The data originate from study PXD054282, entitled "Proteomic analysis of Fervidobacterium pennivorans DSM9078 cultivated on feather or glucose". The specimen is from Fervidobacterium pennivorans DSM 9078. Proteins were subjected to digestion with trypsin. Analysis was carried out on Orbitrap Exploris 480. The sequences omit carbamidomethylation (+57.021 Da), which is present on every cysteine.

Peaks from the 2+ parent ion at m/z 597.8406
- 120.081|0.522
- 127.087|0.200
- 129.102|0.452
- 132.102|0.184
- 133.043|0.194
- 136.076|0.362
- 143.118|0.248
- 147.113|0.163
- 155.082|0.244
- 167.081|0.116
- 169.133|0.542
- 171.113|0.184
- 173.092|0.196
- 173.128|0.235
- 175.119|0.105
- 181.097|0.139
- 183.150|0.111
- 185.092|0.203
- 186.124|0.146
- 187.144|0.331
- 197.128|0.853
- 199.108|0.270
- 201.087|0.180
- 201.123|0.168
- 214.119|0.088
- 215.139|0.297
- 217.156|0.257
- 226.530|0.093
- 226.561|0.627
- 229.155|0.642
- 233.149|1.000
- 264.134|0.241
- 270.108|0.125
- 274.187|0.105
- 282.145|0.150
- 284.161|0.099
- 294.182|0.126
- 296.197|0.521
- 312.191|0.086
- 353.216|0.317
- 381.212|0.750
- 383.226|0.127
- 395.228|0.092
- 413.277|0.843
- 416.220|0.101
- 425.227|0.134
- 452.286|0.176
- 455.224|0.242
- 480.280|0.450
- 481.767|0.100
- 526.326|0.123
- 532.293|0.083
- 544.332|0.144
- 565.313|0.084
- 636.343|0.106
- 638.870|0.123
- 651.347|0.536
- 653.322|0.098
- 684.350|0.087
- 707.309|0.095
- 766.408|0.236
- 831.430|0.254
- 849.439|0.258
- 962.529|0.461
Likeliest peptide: GPDGKPVPTLTL - 99%
Formula: C54H91N13O17; Calculated monoisotopic mass: 1193.6656 Da; Mass error: +0.9 ppm; Matched intensity: 28%; Cleavages seen: 7 of 11; Species: Fervidobacterium pennivorans; Cleavage: one end was not made by the enzyme; Stretches of unproven order: G1-P2, G4-K5, P6-V7, P8-T9
Annotated peaks:
  127.087 a2
  132.102 y1
  155.082 b2
  215.139 y2-H2O
  233.149 y2
  270.108 b3
  294.182 internal PVP
  312.191 internal PTL
  395.228 internal PVPT
  416.220 b9-H2O 2+
  425.227 b9 2+
  455.224 b5
  481.767 b10 2+
  526.326 y5-H2O
  532.293 b11 2+
  544.332 y5
  651.347 b7
  831.430 b9-H2O
  849.439 b9
  962.529 b10